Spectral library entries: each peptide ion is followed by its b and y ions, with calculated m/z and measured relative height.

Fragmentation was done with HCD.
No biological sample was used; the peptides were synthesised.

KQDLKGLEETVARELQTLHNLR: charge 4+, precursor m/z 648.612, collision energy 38
175.1190: 476 "y1", 257.1608: 63 "b2", 270.1561: 238 "y4++", 288.2030: 127 "y2"
326.6981: 63 "y5++", 335.6978: 16 "b6++", 372.1878: 143 "b3", 402.2459: 270 "y3"
485.2718: 127 "b4", 497.7932: 32 "y8++", 517.6302: 48 "y13+++", 521.2824: 32 "b9++"
539.3049: 634 "y4", 562.3146: 32 "y9++", 613.3668: 111 "b5", 621.3405: 32 "b11++"
641.3533: 48 "y16+++", 652.3889: 206 "y5", 670.3882: 95 "b6", 675.8837: 317 "y11++"
703.0588: 222 "y18+++", 725.4178: 381 "y12++", 753.4366: 286 "y6", 775.9417: 602 "y13++"
779.0958: 32 "y20+++", 799.4308: 79 "b14++", 821.7820: 63 "y21+++", 840.4630: 682 "y14++"
855.9729: 63 "b15++", 881.4952: 127 "y7", 904.9843: 618 "y15++", 961.5264: 190 "y16++"
990.0370: 999 "y17++", 994.5792: 48 "y8", 1054.0846: 159 "y18++", 1123.6218: 63 "y9"

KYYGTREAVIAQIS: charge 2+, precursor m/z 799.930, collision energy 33
106.0499: 100 "y1", 219.1339: 320 "y2", 292.1656: 90 "b2", 347.1925: 70 "y3"
455.2289: 100 "b3", 485.2431: 250 "b8++", 534.7773: 699 "b9++", 591.3193: 669 "b10++"
626.8379: 679 "b11++", 690.8671: 679 "b12++", 747.4092: 100 "b13++", 898.4418: 70 "b7"
969.4789: 170 "b8", 1068.5472: 759 "b9", 1144.6321: 110 "y11", 1181.6313: 599 "b10"
1252.6685: 999 "b11", 1307.6954: 300 "y12", 1380.7271: 669 "b12", 1470.7587: 130 "y13"

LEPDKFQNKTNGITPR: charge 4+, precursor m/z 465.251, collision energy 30
175.1190: 20 "y1", 243.1339: 200 "b2", 272.1717: 40 "y2", 329.1876: 20 "y6++"
373.2194: 110 "y3", 429.7214: 50 "b7++", 443.7589: 30 "y8++", 468.5966: 80 "y12+++"
486.3035: 30 "y4", 500.7803: 40 "y9++", 506.9390: 60 "y13+++", 539.2899: 999 "y14+++"
543.3250: 110 "y5", 564.8096: 30 "y10++", 638.3439: 140 "y11++", 657.3679: 130 "y6"
702.3913: 110 "y12++", 758.4155: 110 "y7", 759.9048: 110 "y13++", 858.4356: 10 "b7"
1000.5534: 10 "y9"

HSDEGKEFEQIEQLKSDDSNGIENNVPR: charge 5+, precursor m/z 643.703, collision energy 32
175.1190: 130 "y1", 186.1237: 30 "y3++", 225.0982: 130 "b2", 272.1717: 699 "y2"
300.1666: 20 "y5++", 340.1252: 130 "b3", 364.6879: 30 "y6++", 371.2401: 200 "y3"
392.1670: 40 "b7++", 421.2299: 10 "y7++", 465.7012: 40 "b8++", 469.1678: 60 "b4"
485.2831: 230 "y4", 526.1892: 40 "b5", 530.2225: 60 "b9++", 594.2518: 220 "b10++"
599.3260: 569 "y5", 629.3024: 30 "b16+++", 650.7938: 160 "b11++", 654.2842: 50 "b6"
667.6447: 70 "b17+++", 705.9870: 80 "b18+++", 715.3151: 120 "b12++", 728.3686: 999 "y6"
734.9977: 70 "b19+++", 773.0120: 20 "b20+++", 779.3444: 170 "b13++", 783.3268: 40 "b7"
792.0192: 70 "b21+++", 835.8865: 120 "b14++", 841.4526: 30 "y7", 898.4741: 30 "y8"
930.3952: 20 "b8", 943.4500: 10 "b16++", 1000.9634: 20 "b17++", 1058.4769: 30 "b18++"
1059.4377: 40 "b9", 1101.9929: 10 "b19++", 1187.5251: 50 "b21++", 1300.5804: 20 "b11"
1429.6230: 20 "b12"

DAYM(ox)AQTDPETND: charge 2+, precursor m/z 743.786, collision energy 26
134.0448: 30 "y1", 187.0713: 60 "b2", 248.0877: 539 "y2", 349.1354: 400 "y3"
350.1347: 340 "b3", 478.1780: 30 "y4", 497.1701: 490 "b4", 568.2072: 400 "b5"
575.2308: 999 "y5", 690.2577: 190 "y6", 696.2657: 350 "b6", 791.3054: 120 "y7"
797.3134: 240 "b7", 912.3404: 390 "b8", 919.3640: 50 "y8", 990.4011: 60 "y9"
1009.3931: 10 "b9", 1137.4364: 20 "y10", 1138.4358: 140 "b10", 1239.4834: 60 "b11"

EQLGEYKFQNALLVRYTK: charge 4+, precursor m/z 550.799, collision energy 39
147.1128: 418 "y1", 248.1605: 71 "y2", 258.1085: 316 "b2", 284.1661: 20 "y4++"
333.7003: 41 "y5++", 371.1925: 20 "b3", 390.2423: 163 "y6++", 411.2238: 122 "y3"
446.7844: 112 "y7++", 482.3029: 41 "y8++", 494.2927: 82 "y12+++", 539.3244: 112 "y9++"
548.6471: 71 "y13+++", 567.3250: 245 "y4", 603.3537: 82 "y10++", 610.6685: 92 "y15+++"
666.3933: 632 "y5", 676.8879: 224 "y11++", 740.9354: 153 "y12++", 779.4774: 999 "y6"
822.4670: 82 "y13++", 892.5615: 449 "y7", 915.4991: 41 "y15++", 963.5986: 143 "y8"
1077.6415: 204 "y9", 1205.7001: 71 "y10", 1352.7686: 82 "y11"

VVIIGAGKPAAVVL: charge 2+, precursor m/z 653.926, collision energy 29
132.1019: 80 "y1", 199.1441: 999 "b2", 231.1703: 490 "y2", 312.2282: 869 "b3"
330.2387: 10 "y3", 425.3122: 140 "b4", 453.7922: 10 "b10++", 489.3108: 140 "b11++"
538.8450: 60 "b12++", 553.3708: 60 "b6", 554.8581: 10 "y12++", 569.3657: 200 "y6"
610.3923: 30 "b7", 697.4607: 30 "y7", 738.4872: 50 "b8", 754.4822: 170 "y8"
825.5193: 110 "y9", 882.5407: 759 "y10", 906.5771: 20 "b10", 977.6143: 440 "b11"
995.6248: 410 "y11", 1076.6826: 609 "b12", 1108.7089: 170 "y12", 1175.7511: 40 "b13"

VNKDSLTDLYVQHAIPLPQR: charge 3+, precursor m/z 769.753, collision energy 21
175.1190: 70 "y1", 214.1186: 190 "b2", 342.2136: 160 "b3", 400.2303: 120 "y3"
457.2405: 200 "b4", 466.2773: 140 "y8++", 530.3065: 80 "y9++", 544.2725: 70 "b5"
579.8408: 80 "y10++", 610.3671: 999 "y5", 657.3566: 150 "b6", 661.3724: 130 "y11++"
717.9144: 320 "y12++", 723.4512: 330 "y6", 757.3859: 420 "b13++", 758.4043: 410 "b7"
775.4279: 140 "y13++", 792.9045: 430 "b14++", 794.4883: 250 "y7", 825.9517: 430 "y14++"
849.4465: 919 "b15++", 873.4312: 160 "b8", 882.4938: 150 "y15++", 926.0098: 280 "y16++"
931.5472: 130 "y8", 954.5149: 80 "b17++", 983.5233: 909 "y17++", 986.5153: 50 "b9"
1047.5708: 240 "y18++", 1059.6058: 40 "y9", 1158.6742: 50 "y10", 1248.6471: 60 "b11"
1376.7056: 50 "b12"

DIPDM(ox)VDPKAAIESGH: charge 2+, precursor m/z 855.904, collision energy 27
156.0768: 120 "y1", 213.0982: 40 "y2", 229.1183: 10 "b2", 300.1302: 50 "y3"
429.1729: 30 "y4", 542.2569: 20 "y5", 613.2940: 20 "y6", 635.8085: 50 "y12++"
684.3311: 10 "y7", 693.3219: 20 "y13++", 741.8483: 999 "y14++", 798.3903: 60 "y15++"
802.3287: 30 "b7", 909.4789: 240 "y9", 1024.5059: 40 "y10", 1123.5742: 20 "y11"

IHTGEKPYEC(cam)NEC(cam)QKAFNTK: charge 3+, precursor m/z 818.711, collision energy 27
147.1128: 45 "y1", 248.1605: 34 "y2", 251.1503: 568 "b2", 352.1979: 125 "b3"
362.2034: 34 "y3", 498.7502: 57 "y8++", 538.2620: 45 "b5", 580.3090: 68 "y5"
666.3569: 45 "b6", 700.3083: 45 "y11++", 729.8195: 79 "b12++", 809.8348: 114 "b13++"
894.8876: 148 "y14++", 958.9351: 68 "y15++", 973.4302: 57 "b16++", 996.4931: 45 "y8"
1051.9672: 238 "y17++", 1102.4910: 999 "y18++", 1103.9858: 68 "b18++"

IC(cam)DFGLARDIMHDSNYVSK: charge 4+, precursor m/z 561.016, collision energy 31
147.1128: 125 "y1", 234.1448: 307 "y2", 274.1220: 114 "b2", 333.2133: 45 "y3"
389.1489: 34 "b3", 475.2223: 216 "y8++", 496.2766: 23 "y4", 524.7477: 34 "b9++"
540.7426: 45 "y9++", 569.2824: 57 "y15+++", 582.5960: 23 "b15+++", 593.2388: 23 "b5"
597.2846: 68 "y10++", 610.3195: 23 "y5", 618.3052: 193 "y16+++", 656.6475: 545 "y17+++"
697.3515: 136 "y6", 709.9911: 999 "y18+++", 768.3672: 68 "y13++", 812.3785: 204 "y7"
824.9092: 34 "y14++", 853.4200: 250 "y15++", 873.3903: 34 "b15++", 926.9542: 136 "y16++"
949.4374: 148 "y8", 954.9220: 23 "b16++", 984.4677: 45 "y17++", 1048.4880: 57 "b9"
1080.4779: 23 "y9"